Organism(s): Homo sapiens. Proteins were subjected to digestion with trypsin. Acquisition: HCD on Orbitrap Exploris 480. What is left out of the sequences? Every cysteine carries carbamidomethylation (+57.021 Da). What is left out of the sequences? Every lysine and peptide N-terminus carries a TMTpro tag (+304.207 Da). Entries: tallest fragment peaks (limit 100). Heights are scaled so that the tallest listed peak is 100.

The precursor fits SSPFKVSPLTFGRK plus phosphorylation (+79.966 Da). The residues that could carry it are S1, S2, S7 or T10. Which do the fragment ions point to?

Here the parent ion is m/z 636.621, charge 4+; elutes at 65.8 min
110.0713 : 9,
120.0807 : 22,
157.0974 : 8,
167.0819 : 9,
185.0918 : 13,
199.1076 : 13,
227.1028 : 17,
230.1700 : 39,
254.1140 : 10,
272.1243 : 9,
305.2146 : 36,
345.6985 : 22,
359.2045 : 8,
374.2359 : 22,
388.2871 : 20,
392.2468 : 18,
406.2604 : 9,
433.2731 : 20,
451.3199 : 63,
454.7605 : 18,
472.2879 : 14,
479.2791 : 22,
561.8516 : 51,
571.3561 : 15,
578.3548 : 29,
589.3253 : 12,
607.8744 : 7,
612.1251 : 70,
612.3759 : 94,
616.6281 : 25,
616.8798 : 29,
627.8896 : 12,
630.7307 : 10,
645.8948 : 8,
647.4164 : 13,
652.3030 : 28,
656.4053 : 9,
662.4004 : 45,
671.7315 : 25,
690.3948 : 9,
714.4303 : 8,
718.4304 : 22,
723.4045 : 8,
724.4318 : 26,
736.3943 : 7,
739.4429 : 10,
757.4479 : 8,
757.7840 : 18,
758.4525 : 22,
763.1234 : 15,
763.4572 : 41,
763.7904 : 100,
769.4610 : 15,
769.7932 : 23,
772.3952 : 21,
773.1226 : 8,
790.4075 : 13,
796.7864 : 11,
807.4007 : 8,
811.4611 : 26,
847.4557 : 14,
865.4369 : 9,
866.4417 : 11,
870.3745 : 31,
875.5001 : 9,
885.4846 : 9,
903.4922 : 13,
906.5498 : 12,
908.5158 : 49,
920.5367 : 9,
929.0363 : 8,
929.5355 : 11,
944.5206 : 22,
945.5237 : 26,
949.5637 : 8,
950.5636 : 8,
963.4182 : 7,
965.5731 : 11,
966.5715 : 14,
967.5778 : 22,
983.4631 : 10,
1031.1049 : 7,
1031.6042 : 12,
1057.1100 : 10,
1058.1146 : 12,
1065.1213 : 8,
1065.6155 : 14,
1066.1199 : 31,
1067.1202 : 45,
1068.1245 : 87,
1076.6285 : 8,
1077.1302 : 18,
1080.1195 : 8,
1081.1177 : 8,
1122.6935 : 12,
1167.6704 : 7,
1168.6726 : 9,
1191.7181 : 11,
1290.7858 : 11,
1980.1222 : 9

S7 is the modified position, so the peptide reads SSPFKVS[+79.9663]PLTFGRK. The site that agrees with y7++ at 561.8516 and y7 at 1122.6935 is S7 and not T10. It is S7, and not S2, that fits b2 at 479.2791, b5++ at 578.3548 and b6++ at 627.8896. Ion evidence (b1 at 392.2468, b2 at 479.2791 and b5++ at 578.3548) fits S7, not S1.

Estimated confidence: 99%
Ion assignments: 120.0807 immonium F, 305.2146 cleaved tag, 392.2468 b1, 406.2604 y4++, 451.3199 y1, 479.2791 b2, 561.8516 y7++, 578.3548 b5++, 612.1251 precursor-H3PO4++++, 612.3759 precursor-H3PO4++++ iso1, 627.8896 b6++, 645.8948 y9-H3PO4++, 647.4164 y3-NH3, 662.4004 b7-H3PO4++, 723.4045 b4, 1122.6935 y7, 1191.7181 y8-H3PO4, 1290.7858 y9-H3PO4